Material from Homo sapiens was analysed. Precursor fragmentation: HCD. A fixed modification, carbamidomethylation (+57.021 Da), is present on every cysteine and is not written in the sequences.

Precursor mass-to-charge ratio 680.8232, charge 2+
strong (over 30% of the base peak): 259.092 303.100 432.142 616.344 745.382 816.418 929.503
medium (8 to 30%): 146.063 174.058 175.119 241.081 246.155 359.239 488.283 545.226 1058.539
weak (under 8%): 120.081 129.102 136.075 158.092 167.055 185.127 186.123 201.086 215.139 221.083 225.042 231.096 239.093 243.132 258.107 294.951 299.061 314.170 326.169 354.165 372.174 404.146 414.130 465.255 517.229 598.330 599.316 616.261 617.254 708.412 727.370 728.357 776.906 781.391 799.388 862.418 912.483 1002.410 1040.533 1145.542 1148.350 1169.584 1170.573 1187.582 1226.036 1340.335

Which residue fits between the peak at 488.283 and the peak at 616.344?
Gap of 128.061 observed, consistent with residue mass 128.059 for glutamine (Q).

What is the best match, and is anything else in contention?
(ac)-MEELAEQEIAR [0.99]

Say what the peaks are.
175.12 -> y1, 246.16 -> y2, 359.24 -> y3, 488.28 -> y4, 616.34 -> y5, 745.38 -> y6, 816.42 -> y7, 929.50 -> y8, 465.26 -> y8^2, 1058.54 -> y9, 1187.58 -> y10, 174.06 -> b1, 303.10 -> b2, 432.14 -> b3, 545.23 -> b4, 616.26 -> b5, 1002.41 -> b8, 158.09 -> y1-NH3, 598.33 -> y5-H2O, 599.32 -> y5-NH3, 727.37 -> y6-H2O, 728.36 -> y6-NH3, 799.39 -> y7-NH3, 912.48 -> y8-NH3, 1040.53 -> y9-H2O, 1169.58 -> y10-H2O, 414.13 -> b3-H2O, 146.06 -> a1, 404.15 -> a3, 517.23 -> a4, 185.13 -> int LA, 201.09 -> int AE, 215.14 -> int EL-CO, 231.10 -> int EE-CO, 241.08 -> int EE-H2O, 243.13 -> int EL, 258.11 -> int EQ, 259.09 -> int EE, 314.17 -> int ELA, 354.17 -> int EEL-H2O, 372.17 -> int EEL

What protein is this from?
Cyclic AMP-responsive element-binding protein 3 (CREB3, O43889), residues 109 to 119.

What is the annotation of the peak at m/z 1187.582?
Ion y10 is the peak at m/z 1187.582: the last 10 residues (EELAEQEIAR), charge 1+.

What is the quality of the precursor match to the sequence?
Since the calculated m/z is 680.8243, the error works out to -1.6 ppm.